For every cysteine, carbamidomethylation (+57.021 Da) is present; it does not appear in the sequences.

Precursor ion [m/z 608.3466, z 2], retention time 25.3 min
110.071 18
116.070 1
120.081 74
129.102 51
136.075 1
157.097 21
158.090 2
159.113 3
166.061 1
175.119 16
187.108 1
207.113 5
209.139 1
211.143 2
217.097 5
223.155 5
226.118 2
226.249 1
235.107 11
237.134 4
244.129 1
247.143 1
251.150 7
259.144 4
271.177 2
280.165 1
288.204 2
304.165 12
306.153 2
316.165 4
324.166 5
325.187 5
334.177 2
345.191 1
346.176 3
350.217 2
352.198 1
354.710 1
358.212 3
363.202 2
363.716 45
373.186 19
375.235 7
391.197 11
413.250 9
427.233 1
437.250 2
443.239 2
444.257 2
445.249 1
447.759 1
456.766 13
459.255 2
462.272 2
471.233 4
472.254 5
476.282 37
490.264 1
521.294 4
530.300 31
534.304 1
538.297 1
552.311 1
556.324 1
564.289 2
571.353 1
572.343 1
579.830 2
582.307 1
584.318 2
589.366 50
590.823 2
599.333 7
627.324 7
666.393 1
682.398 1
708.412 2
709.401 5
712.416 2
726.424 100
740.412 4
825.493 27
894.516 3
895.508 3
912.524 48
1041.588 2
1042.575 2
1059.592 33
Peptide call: GVFSVHITSLR - 99%
PTMs: none
Monoisotopic mass: 1214.6772 Da
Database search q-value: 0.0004
Neutral mass: 1214.679 Da
Peptide ends: one end was not made by the enzyme
Fragment assignments:
* 110.071 = imm H
* 120.081 = imm F
* 129.102 = a2
* 157.097 = b2
* 158.090 = y1-NH3
* 159.113 = int. SV-CO
* 175.119 = y1
* 187.108 = int. SV
* 207.113 = int. FS-CO
* 209.139 = int. VH-CO
* 217.097 = int. FS-H2O
* 223.155 = int. HI-CO
* 235.107 = int. FS
* 237.134 = int. VH
* 247.143 = int. VF
* 251.150 = int. HI
* 271.177 = y2-NH3
* 288.204 = y2
* 304.165 = b3
* 306.153 = int. SVH-H2O
* 316.165 = int. VFS-H2O
* 324.166 = int. SVH
* 334.177 = int. VFS
* 350.217 = int. VHI
* 352.198 = int. HIT
* 354.710 = y6-H2O^2
* 358.212 = y3-NH3
* 363.202 = a4
* 363.716 = y6^2
* 373.186 = b4-H2O
* 375.235 = y3
* 391.197 = b4
* 413.250 = y7^2
* 437.250 = int. SVHI
* 447.759 = y8-H2O^2
* 456.766 = y8^2
* 459.255 = y4-NH3
* 462.272 = a5
* 471.233 = int. FSVH
* 472.254 = b5-H2O
* 476.282 = y4
* 490.264 = b5
* 521.294 = b10^2
* 530.300 = y9^2
* 571.353 = y5-H2O
* 572.343 = y5-NH3
* 579.830 = y10^2
* 589.366 = y5
* 599.333 = a6
* 627.324 = b6
* 708.412 = y6-H2O
* 709.401 = y6-NH3
* 712.416 = a7
* 726.424 = y6
* 740.412 = b7
* 825.493 = y7
* 894.516 = y8-H2O
* 912.524 = y8
* 1042.575 = y9-NH3
* 1059.592 = y9

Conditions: Digestion of the proteins employed trypsin. Measurements were performed with Orbitrap Exploris 480 as the instrument.